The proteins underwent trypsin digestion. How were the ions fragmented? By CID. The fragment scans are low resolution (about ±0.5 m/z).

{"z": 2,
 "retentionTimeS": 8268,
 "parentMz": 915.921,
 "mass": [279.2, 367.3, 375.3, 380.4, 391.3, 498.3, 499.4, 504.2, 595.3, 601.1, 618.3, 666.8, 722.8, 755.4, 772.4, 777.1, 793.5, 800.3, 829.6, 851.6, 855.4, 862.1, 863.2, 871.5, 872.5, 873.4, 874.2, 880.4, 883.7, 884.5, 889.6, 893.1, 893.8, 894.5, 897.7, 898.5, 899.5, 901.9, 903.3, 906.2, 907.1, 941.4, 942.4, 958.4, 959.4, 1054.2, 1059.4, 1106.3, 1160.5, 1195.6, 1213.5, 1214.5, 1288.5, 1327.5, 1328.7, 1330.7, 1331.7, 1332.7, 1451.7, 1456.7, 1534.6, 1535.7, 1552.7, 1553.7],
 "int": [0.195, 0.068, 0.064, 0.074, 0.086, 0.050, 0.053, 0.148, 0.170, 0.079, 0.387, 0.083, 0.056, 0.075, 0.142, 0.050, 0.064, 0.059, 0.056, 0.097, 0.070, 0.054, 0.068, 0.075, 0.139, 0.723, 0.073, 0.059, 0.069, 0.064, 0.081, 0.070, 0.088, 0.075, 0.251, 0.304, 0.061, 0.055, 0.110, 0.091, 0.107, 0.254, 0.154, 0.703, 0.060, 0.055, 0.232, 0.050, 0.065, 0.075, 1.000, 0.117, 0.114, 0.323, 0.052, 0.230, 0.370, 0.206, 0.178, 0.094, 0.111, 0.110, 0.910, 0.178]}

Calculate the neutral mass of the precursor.
Result 1829.827 Da; calc: (m/z − 1.00728) × 2.

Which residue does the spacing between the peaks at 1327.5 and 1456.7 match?
Subtraction gives 129.2, which matches the residue mass of glutamate (E) (129.0).

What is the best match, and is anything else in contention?
* NIFENPGWTTQYTPY (0.99)

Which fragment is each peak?
- y2+, 279.2
- b3+, 375.3
- y3+, 380.4
- b4+, 504.2
- b5+, 618.3
- y6+ or b7+, 772.4
- y7-H2O+, 855.4
- y7+, 873.4
- p-H2O++, 907.1
- b8-NH3+, 941.4
- b8-NH3+ 13C, 942.4
- b8+, 958.4
- b8+ 13C, 959.4
- y8+ or b9+, 1059.4
- b10+, 1160.5
- y10-H2O+, 1195.6
- y10+, 1213.5
- y10+ 13C, 1214.5
- b11+, 1288.5
- y11+, 1327.5
- y11+ 13C, 1328.7
- b12+, 1451.7
- y12+, 1456.7
- b13-H2O+, 1534.6
- b13-H2O+ 13C, 1535.7
- b13+, 1552.7
- b13+ 13C, 1553.7

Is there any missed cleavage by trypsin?
None were missed.

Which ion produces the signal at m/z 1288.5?
The identity of the m/z 1288.5 peak is b11+: the first 11 residues (NIFENPGWTTQ), charge 1+.